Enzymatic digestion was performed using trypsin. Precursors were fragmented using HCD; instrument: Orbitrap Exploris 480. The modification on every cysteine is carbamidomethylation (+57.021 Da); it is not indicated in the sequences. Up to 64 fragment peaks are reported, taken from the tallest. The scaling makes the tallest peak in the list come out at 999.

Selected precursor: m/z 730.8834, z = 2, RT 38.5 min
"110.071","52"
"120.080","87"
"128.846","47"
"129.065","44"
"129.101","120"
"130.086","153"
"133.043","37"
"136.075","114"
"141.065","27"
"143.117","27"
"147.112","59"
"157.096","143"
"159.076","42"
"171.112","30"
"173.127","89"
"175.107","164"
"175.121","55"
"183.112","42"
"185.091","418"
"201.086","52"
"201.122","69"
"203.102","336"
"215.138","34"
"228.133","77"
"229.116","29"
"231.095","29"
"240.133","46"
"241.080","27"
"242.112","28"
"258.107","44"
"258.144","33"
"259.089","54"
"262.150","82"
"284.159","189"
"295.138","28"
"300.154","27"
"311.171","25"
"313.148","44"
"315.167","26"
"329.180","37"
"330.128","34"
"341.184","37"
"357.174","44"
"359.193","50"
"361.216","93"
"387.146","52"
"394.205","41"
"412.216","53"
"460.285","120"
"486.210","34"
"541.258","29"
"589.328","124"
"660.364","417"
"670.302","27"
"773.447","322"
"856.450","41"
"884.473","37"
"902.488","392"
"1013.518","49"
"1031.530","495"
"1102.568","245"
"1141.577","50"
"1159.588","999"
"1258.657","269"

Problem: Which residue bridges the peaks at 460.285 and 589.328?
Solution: The residue mass of glutamate (E) is 129.043, which matches the gap of 129.043.

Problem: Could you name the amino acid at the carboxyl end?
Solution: Arginine (R).

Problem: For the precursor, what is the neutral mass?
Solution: Applying (m/z − 1.00728) × 2 yields 1459.752 Da.

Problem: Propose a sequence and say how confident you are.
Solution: TTVGAEEIAEVVSR - 0.99

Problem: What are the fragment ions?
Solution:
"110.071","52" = n/a
"120.080","87" = n/a
"128.846","47" = n/a
"129.065","44" = internal GA
"129.101","120" = internal VG-CO
"130.086","153" = n/a
"133.043","37" = n/a
"136.075","114" = n/a
"141.065","27" = n/a
"143.117","27" = n/a
"147.112","59" = n/a
"157.096","143" = internal VG
"159.076","42" = n/a
"171.112","30" = n/a
"173.127","89" = internal TV-CO
"175.107","164" = a(2)
"175.121","55" = n/a
"183.112","42" = internal TV-H2O
"185.091","418" = b(2)-H2O
"201.086","52" = internal AE
"201.122","69" = internal TV
"203.102","336" = b(2)
"215.138","34" = n/a
"228.133","77" = internal VGA
"229.116","29" = internal EV
"231.095","29" = internal EE-CO
"240.133","46" = internal TVG-H2O
"241.080","27" = internal EE-H2O
"242.112","28" = n/a
"258.107","44" = internal GAE
"258.144","33" = internal TVG
"259.089","54" = internal EE
"262.150","82" = y(2)
"284.159","189" = b(3)-H2O
"295.138","28" = n/a
"300.154","27" = internal AEV
"311.171","25" = n/a
"313.148","44" = n/a
"315.167","26" = n/a
"329.180","37" = internal TVGA
"330.128","34" = internal AEE
"341.184","37" = n/a
"357.174","44" = internal VGAE
"359.193","50" = b(4)
"361.216","93" = y(3)
"387.146","52" = internal GAEE
"394.205","41" = n/a
"412.216","53" = b(5)-H2O
"460.285","120" = y(4)
"486.210","34" = n/a
"541.258","29" = b(6)-H2O
"589.328","124" = y(5)
"660.364","417" = y(6)
"670.302","27" = b(7)-H2O
"773.447","322" = y(7)
"856.450","41" = n/a
"884.473","37" = y(8)-H2O
"902.488","392" = y(8)
"1013.518","49" = y(9)-H2O
"1031.530","495" = y(9)
"1102.568","245" = y(10)
"1141.577","50" = y(11)-H2O
"1159.588","999" = y(11)
"1258.657","269" = y(12)